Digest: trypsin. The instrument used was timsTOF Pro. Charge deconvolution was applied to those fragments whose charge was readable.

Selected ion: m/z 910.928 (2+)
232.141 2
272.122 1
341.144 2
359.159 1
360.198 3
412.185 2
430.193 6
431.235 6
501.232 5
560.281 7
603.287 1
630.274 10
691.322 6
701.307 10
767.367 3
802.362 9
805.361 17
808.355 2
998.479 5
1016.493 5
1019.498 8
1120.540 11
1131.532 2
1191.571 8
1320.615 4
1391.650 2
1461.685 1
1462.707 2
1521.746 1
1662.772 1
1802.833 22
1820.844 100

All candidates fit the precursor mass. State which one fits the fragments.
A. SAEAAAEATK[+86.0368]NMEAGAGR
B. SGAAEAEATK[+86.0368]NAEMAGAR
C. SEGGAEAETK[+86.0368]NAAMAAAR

Candidate A, SAEAAAEATK[+86.0368]NMEAGAGR.

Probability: 90%
Peak annotations: 232.141 -> y2; 272.122 -> internal-AEA; 341.144 -> b4-H2O; 359.159 -> b4; 360.198 -> y4; 412.185 -> b5-H2O; 430.193 -> b5; 431.235 -> y5; 501.232 -> b6; 560.281 -> y6; 630.274 -> b7; 691.322 -> y7; 701.307 -> b8; 767.367 -> y15^2; 802.362 -> b9; 805.361 -> y8; 998.479 -> b10-H2O; 1016.493 -> b10; 1019.498 -> y9; 1120.540 -> y10; 1191.571 -> y11; 1320.615 -> y12; 1391.650 -> y13; 1462.707 -> y14; 1662.772 -> y16; 1820.844 -> precursor